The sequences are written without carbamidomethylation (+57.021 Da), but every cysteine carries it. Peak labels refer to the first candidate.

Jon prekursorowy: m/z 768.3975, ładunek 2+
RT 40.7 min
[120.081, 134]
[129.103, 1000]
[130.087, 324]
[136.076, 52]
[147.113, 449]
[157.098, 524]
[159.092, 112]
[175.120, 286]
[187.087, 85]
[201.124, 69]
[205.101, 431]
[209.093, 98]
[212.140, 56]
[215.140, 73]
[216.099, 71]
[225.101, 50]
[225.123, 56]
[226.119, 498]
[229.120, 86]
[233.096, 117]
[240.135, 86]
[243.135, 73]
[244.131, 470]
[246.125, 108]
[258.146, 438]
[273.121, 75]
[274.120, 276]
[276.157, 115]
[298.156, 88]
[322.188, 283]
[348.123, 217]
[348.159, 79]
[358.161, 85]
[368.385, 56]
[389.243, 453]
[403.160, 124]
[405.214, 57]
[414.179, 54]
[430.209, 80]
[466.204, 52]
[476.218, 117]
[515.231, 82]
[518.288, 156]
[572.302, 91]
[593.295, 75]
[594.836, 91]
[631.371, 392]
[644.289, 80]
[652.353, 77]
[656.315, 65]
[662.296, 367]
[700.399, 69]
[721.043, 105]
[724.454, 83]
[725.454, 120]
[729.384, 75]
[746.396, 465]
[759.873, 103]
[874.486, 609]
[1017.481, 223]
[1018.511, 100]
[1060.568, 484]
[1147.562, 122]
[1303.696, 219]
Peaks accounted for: {"147.113": "y1 +K", "276.157": "y2 +E", "389.243": "y3 +L", "518.288": "y4 +E", "631.371": "y5 +I", "746.396": "y6 +D", "874.486": "y7 +K", "1060.568": "y8 +W", "594.836": "y9++ +K", "1303.696": "y10 +D", "652.353": "y10++", "233.096": "b2 +TM", "348.123": "b3 +D", "476.218": "b4 +K", "662.296": "b5 +W", "1018.511": "b8 +KDI", "1147.562": "b9 +E", "129.103": "y1-H2O", "130.087": "y1-NH3", "258.146": "y2-H2O", "644.289": "b5-H2O", "205.101": "a2", "759.873": "precursor-NH3++", "201.124": "internal-DI-CO", "215.140": "internal-IE-CO", "225.123": "internal-IE-H2O", "229.120": "internal-DI", "243.135": "internal-IE", "244.131": "internal-DK", "358.161": "internal-DIE", "430.209": "internal-DKW", "159.092": "immonium W"}
Top candidate: TMDKWKDIELEK, probability 0.99
Monoisotopic mass: 1534.7701 Da | Precursor error: +6.7 ppm | Bond coverage: 10 of 11 | Source protein: ADP-ribosylation factor GTPase-activating protein 1 (ARFGAP1, Q8N6T3) | Protein positions: 63-74 | Species: Homo sapiens | Precursor neutral mass: 1534.780 Da | Order taken from the database: T1-M2

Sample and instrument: The material is from Homo sapiens. How were the ions fragmented? By HCD.